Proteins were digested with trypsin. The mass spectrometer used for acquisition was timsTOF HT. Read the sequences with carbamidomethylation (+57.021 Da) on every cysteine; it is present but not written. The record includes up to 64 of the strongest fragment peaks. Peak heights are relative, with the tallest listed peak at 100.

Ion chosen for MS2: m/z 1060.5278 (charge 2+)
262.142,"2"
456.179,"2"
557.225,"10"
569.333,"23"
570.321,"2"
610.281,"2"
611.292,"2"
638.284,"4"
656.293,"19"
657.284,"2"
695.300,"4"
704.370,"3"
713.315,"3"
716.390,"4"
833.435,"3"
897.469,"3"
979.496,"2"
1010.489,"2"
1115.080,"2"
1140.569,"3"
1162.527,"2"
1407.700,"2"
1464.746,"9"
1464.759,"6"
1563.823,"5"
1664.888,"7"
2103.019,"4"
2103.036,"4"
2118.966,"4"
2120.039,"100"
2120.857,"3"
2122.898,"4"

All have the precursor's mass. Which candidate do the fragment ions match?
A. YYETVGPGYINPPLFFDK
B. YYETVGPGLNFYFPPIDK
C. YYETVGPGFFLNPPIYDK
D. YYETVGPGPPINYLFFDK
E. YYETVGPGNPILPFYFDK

B, peptide YYETVGPGLNFYFPPIDK. Compare the matched b and y ions: 10 for A, 13 for B, 10 for C, 10 for D and 11 for E.

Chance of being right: 99%
Ion assignments:
262.142  y2
569.333  y5
716.390  y6
1140.569  y9
704.370  y12^2+
1464.746  y13
1563.823  y14
1664.888  y15
897.469  y16^2+
456.179  b3
557.225  b4
656.293  b5
713.315  b6
638.284  b5-H2O
695.300  b6-H2O
2120.039  precursor